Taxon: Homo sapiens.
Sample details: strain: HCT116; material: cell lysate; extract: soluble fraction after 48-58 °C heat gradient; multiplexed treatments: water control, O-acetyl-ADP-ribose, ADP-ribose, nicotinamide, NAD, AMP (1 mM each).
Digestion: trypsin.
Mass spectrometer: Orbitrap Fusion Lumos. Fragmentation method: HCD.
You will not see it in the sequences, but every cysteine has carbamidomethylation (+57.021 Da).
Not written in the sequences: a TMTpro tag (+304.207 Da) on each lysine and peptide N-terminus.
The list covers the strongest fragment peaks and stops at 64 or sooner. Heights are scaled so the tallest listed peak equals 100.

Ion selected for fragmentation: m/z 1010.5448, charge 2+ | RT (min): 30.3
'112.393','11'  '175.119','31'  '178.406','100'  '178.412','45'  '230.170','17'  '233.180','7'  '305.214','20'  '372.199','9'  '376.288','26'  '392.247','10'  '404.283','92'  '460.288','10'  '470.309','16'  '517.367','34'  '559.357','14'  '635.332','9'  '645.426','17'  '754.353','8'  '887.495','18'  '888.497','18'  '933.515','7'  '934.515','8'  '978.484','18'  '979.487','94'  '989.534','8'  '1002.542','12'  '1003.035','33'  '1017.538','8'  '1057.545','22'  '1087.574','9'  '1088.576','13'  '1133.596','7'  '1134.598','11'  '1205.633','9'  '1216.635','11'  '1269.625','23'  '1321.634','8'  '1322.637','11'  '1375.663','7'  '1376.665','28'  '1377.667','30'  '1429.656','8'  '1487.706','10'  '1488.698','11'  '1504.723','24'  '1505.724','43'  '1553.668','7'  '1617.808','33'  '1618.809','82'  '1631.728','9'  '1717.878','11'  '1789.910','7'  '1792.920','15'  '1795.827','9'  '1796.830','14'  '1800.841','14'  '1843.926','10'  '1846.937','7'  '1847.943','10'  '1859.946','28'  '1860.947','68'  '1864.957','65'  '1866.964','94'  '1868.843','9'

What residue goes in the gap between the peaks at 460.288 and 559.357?
The gap comes to 99.069. The residue that fits is valine (V), residue mass 99.068.

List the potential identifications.
VIQCQAEAQEVTIAR
Confidence in the match: 99%

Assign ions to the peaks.
175.119: y1 +R
460.288: y4 +TIA
559.357: y5 +V
887.495: y8 +AQE
1087.574: y10 +AE
1375.663: y12 +CQ
404.283: b1 +V
517.367: b2 +I
645.426: b3 +Q
933.515: b5 +CQ
1133.596: b7 +AE
376.288: a1
305.214: whole tag
888.497: y8+i
934.515: b5+i

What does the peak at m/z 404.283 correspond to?
Identity of m/z 404.283: b1 - the first residue (V), charge 1+.

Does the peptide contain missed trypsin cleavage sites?
It has none.